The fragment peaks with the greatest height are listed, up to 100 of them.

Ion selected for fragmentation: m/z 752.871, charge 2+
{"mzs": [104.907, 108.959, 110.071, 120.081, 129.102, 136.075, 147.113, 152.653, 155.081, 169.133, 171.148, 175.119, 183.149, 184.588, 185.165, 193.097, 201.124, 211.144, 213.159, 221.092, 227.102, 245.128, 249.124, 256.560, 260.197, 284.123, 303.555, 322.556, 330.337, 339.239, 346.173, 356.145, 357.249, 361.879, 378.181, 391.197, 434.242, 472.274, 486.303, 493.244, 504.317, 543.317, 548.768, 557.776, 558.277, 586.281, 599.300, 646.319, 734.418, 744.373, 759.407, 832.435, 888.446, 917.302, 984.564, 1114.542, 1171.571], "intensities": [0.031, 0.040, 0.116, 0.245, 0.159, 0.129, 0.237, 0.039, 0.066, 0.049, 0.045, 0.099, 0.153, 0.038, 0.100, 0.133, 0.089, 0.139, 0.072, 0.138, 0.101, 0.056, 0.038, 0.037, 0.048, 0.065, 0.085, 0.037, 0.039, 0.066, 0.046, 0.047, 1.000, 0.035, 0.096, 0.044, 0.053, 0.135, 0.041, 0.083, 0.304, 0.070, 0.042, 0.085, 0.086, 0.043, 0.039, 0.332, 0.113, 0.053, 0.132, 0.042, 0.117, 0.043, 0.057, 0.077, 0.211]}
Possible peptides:
* GYLGPEQ[+0.9840]LPDC[+71.0371]LK | 0.99
Modifications: deamidation on Q7 and propionamide on C11
Calculated mass: 1503.7279 Da
Explained intensity: 36%
Backbone bonds with an ion: 9 of 12
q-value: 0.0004
Organism: Bos taurus
Neutral mass: 1503.727 Da
Residues the ladder does not order: G1-Y2, P5-E6, P9-D10
Assigned peaks: 147.113 (y1), 260.197 (y2), 434.242 (y3), 646.319 (y5), 759.407 (y6), 888.446 (y7), 1114.542 (y9), 557.776 (y9^2), 1171.571 (y10), 586.281 (y10^2), 221.092 (b2), 391.197 (b4), 129.102 (y1-18), 548.768 (y9-18^2), 193.097 (a2), 284.123 (internal GPE), 356.145 (internal PEQ[+0.9840]), 136.075 (immonium Y), 558.277 (y9^2 13C)

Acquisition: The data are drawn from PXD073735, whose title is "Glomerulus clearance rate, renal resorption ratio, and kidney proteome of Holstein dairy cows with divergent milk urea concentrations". The sample comes from Bos taurus. Conditions of this sample: strain: German Holstein; material: kidney cortex and medulla; medium: total mixed ration, 15% crude protein. Peptides were produced with trypsin as the protease. Acquisition instrument: Q Exactive HF.